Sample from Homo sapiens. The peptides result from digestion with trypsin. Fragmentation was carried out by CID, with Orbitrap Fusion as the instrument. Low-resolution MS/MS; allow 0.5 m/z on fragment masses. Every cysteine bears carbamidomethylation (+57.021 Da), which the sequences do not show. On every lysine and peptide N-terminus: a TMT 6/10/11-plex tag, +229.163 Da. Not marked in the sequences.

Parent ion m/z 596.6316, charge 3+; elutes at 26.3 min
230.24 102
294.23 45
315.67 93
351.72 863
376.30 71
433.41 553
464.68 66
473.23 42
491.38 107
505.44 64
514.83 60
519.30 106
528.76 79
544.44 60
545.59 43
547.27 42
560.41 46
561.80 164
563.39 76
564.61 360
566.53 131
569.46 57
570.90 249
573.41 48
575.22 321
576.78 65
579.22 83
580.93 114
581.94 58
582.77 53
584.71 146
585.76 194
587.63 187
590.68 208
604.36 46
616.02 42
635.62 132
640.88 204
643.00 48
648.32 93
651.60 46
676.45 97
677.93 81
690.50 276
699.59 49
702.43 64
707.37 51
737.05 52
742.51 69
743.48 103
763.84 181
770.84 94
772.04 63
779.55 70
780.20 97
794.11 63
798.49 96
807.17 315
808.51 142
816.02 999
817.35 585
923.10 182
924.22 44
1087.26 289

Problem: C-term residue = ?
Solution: R, that is, arginine.

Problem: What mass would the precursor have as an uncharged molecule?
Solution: 1786.873 Da, where the mass equals 3 times (m/z − 1.00728).

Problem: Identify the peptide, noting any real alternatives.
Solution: CEECDKVFSR (confidence 0.99)

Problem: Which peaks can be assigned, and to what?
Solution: y5++ 433.41 | b9++ 807.17 | b7++ 690.50 | y7++ 570.90 | p-H2O+++ 590.68 | b6++ 640.88 | b8++ 763.84 | y7-H2O++ 561.80 | b4 808.51 | y8++ 635.62 | b2 519.30 | b9-H2O++ 798.49 | b3 648.32